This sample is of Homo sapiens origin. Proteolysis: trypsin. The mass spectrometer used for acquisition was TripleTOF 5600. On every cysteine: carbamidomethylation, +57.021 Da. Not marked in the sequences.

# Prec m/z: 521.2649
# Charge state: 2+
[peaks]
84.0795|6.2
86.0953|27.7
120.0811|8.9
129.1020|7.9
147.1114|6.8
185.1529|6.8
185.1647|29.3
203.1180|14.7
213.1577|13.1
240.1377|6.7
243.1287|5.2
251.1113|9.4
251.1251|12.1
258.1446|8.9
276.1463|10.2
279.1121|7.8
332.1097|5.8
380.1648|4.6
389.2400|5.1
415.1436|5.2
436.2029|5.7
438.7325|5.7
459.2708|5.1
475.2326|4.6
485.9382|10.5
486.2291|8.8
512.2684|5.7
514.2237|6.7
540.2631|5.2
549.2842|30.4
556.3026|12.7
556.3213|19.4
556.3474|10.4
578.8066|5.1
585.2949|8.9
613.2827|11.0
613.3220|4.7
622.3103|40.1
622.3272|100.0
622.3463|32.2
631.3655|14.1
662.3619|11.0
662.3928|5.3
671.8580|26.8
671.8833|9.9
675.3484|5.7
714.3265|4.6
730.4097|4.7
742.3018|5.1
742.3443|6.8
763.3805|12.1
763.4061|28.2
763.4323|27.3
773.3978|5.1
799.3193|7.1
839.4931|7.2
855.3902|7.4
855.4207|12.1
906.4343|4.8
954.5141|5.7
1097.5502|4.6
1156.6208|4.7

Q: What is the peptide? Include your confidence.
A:
- FMTILCTR [strong]

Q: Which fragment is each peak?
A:
imm L/I: 86.0953
imm F: 120.0811
a2: 251.1251
b2: 279.1121
b3: 380.1648
y3: 436.2029
y7-H2O++: 438.7325
b4-H2O: 475.2326
p-H2O++: 512.2684
y4: 549.2842
y5: 662.3619
y6: 763.4061

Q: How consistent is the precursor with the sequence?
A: The m/z calculates to 521.2646, so the error is +0.5 ppm.

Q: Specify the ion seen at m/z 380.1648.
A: Ion b3 is the peak at m/z 380.1648: the first 3 residues (FMT), charge 1+.